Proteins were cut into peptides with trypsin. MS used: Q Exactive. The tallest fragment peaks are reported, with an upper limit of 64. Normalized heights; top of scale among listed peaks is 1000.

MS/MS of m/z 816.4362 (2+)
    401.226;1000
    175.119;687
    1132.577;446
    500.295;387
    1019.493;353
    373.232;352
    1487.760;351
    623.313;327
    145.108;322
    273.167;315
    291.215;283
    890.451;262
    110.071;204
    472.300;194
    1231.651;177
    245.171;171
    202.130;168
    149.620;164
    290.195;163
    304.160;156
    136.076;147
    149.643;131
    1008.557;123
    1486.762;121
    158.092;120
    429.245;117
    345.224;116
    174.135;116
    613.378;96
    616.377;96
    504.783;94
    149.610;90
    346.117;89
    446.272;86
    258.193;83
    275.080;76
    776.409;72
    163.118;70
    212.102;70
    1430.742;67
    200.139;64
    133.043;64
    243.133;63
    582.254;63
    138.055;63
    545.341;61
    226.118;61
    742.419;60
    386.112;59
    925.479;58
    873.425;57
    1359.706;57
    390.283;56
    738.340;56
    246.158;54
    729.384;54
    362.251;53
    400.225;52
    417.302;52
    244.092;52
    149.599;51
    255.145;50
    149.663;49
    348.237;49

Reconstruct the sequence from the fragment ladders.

For the precursor at m/z 816.4362 in charge state 2+, the neutral mass is 1630.858 Da.

y series, C-terminal end first, starting from the mass of water plus a proton (19.018):
y1 175.119: +156.101 = R
y3 345.224: +170.105 = a gap that could be A + V, or G + L/I
y4 446.272: +101.048 = T
y5 545.341: +99.069 = V
y6 616.377: +71.036 = A
y7 776.409: +160.032 = C(+57.02)
y8 890.451: +114.042 = N
y9 1019.493: +129.042 = E
y10 1132.577: +113.084 = L/I
y11 1231.651: +99.074 = V
y12 1359.706: +128.055 = Q
y13 1430.742: +71.036 = A
Final y -> MH+: 201.12 = G with the terminal +144.10

The b ions, taken from the N-terminus, build up from a proton (1.007):
b1 202.130: +201.123 = G with the terminal +144.10
b2 273.167: +71.037 = A
b3 401.226: +128.059 = Q
b4 500.295: +99.069 = V
b5 613.378: +113.083 = L/I
b6 742.419: +129.041 = E

That gives [iTRAQ4plex]-GAQVLENC[Carbamidomethyl]AVT[170.105 Da]R; these steps do not settle the rest. L stands for leucine or isoleucine, which have the same mass.

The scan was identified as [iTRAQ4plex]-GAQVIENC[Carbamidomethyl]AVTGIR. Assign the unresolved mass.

- GI: calculated 170.106, observed 170.105
Total: 1630.858 Da calculated, 1630.858 Da from the precursor.

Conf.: secure, 99%
Fragment assignments: 401.226 -> b3; 175.119 -> y1; 1132.577 -> y10; 500.295 -> b4; 1019.493 -> y9; 373.232 -> a3; 145.108 -> whole tag; 273.167 -> b2; 890.451 -> y8; 472.300 -> a4; 1231.651 -> y11; 245.171 -> a2; 202.130 -> b1; 158.092 -> y1-NH3; 429.245 -> y4-NH3; 345.224 -> y3; 174.135 -> a1; 613.378 -> b5; 616.377 -> y6; 346.117 -> int. NC[Carbamidomethyl]A; 446.272 -> y4; 275.080 -> int. NC[Carbamidomethyl]; 776.409 -> y7; 1430.742 -> y13; 133.043 -> immonium C(cam); 243.133 -> int. IE; 545.341 -> y5; 742.419 -> b6; 873.425 -> y8-NH3; 1359.706 -> y12; 244.092 -> int. EN